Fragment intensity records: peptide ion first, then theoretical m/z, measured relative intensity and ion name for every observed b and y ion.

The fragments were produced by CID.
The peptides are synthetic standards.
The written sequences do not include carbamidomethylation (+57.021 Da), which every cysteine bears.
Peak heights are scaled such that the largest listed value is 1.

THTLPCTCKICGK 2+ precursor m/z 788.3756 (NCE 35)
BEGIN PEAKS
239.114, 0.120 = b2
340.162, 0.110 = b3
355.668, 0.030 = b6^2
364.165, 0.080 = y3
383.191, 0.010 = y6^2
453.246, 0.110 = b4
477.249, 0.040 = y4
486.207, 0.010 = b8^2
513.730, 0.040 = y8^2
562.256, 0.130 = y9^2
605.344, 0.030 = y5
606.797, 0.040 = b10^2
618.799, 0.040 = y10^2
669.322, 0.150 = y11^2
686.812, 0.050 = b11^2
710.329, 0.020 = b6
715.323, 0.070 = b12^2
737.852, 0.040 = y12^2
765.375, 0.090 = y6
866.422, 0.040 = y7
971.407, 0.030 = b8
1026.453, 0.020 = y8
1099.502, 0.040 = b9
1123.506, 1.000 = y9
1212.586, 0.060 = b10
1236.590, 0.180 = y10
1337.637, 0.260 = y11
1372.617, 0.020 = b11
END PEAKS

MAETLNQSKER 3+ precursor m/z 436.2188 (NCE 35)
BEGIN PEAKS
175.119, 0.100 = y1
203.085, 0.100 = b2
332.127, 0.030 = b3
381.199, 0.050 = y6^2
488.265, 0.160 = y8^2
552.786, 1.000 = y9^2
588.304, 0.520 = y10^2
END PEAKS

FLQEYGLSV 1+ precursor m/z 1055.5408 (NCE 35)
BEGIN PEAKS
389.218, 0.020 = b3
518.261, 0.050 = b4
538.287, 0.100 = y5
667.330, 0.050 = y6
681.324, 0.170 = b5
738.346, 0.150 = b6
795.388, 0.090 = y7
851.430, 1.000 = b7
908.472, 0.010 = y8
938.462, 0.710 = b8
END PEAKS

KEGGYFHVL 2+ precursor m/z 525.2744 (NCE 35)
BEGIN PEAKS
231.170, 0.070 = y2
258.145, 0.010 = b2
315.166, 0.010 = b3
341.663, 0.020 = b6^2
368.229, 0.050 = y3
396.706, 0.190 = y7^2
410.193, 1.000 = b7^2
459.727, 0.800 = b8^2
515.298, 0.050 = y4
535.251, 0.020 = b5
678.361, 0.030 = y5
682.320, 0.150 = b6
735.382, 0.020 = y6
792.404, 0.160 = y7
819.378, 0.420 = b7
918.447, 0.050 = b8
921.446, 0.220 = y8
END PEAKS